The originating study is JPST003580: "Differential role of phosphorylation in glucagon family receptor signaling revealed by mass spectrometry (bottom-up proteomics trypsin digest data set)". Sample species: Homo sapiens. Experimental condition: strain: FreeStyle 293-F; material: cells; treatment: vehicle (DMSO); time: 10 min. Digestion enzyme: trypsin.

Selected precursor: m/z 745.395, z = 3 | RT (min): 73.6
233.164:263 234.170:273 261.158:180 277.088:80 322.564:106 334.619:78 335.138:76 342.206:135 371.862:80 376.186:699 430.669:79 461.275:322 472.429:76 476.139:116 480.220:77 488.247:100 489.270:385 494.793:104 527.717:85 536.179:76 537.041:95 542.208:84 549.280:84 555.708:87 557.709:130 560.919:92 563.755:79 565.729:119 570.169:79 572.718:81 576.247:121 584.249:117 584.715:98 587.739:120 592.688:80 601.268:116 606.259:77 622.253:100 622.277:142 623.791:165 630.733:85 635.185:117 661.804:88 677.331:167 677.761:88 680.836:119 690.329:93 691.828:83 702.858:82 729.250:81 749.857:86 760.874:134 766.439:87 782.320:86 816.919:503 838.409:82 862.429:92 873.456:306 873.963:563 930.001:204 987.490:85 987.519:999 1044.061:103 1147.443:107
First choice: FIDILLDTIRDEIAGC(+57.02)IEK
Estimated confidence: 90%
Not ruled out: n/a
Formula: C99H164N24O32S; Calculated mass: 2233.1664 Da; Matched intensity: 49%; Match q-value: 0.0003; Protein: 26S proteasome non-ATPase regulatory subunit 8 (PSMD8, P48556); Position in protein: 259-277; Measured neutral mass: 2233.163 Da; Cleavage: one end was not made by the enzyme
Assignments:
233.164 263 a2
234.170 273 n/a
261.158 180 b2
277.088 80 n/a
322.564 106 n/a
334.619 78 n/a
335.138 76 n/a
342.206 135 n/a
371.862 80 n/a
376.186 699 b3
430.669 79 n/a
461.275 322 a4
472.429 76 n/a
476.139 116 n/a
480.220 77 n/a
488.247 100 n/a
489.270 385 b4
494.793 104 n/a
527.717 85 n/a
536.179 76 n/a
537.041 95 n/a
542.208 84 n/a
549.280 84 y4
555.708 87 n/a
557.709 130 n/a
560.919 92 n/a
563.755 79 n/a
565.729 119 n/a
570.169 79 n/a
572.718 81 n/a
576.247 121 n/a
584.249 117 n/a
584.715 98 n/a
587.739 120 n/a
592.688 80 n/a
601.268 116 n/a
606.259 77 n/a
622.253 100 n/a
622.277 142 n/a
623.791 165 n/a
630.733 85 n/a
635.185 117 n/a
661.804 88 n/a
677.331 167 y6
677.761 88 n/a
680.836 119 n/a
690.329 93 n/a
691.828 83 n/a
702.858 82 y12^2+
729.250 81 n/a
749.857 86 n/a
760.874 134 n/a
766.439 87 n/a
782.320 86 n/a
816.919 503 y14^2+
838.409 82 n/a
862.429 92 n/a
873.456 306 y15^2+
873.963 563 y15^2+ iso1
930.001 204 y16^2+
987.490 85 n/a
987.519 999 y17^2+
1044.061 103 y18^2+
1147.443 107 n/a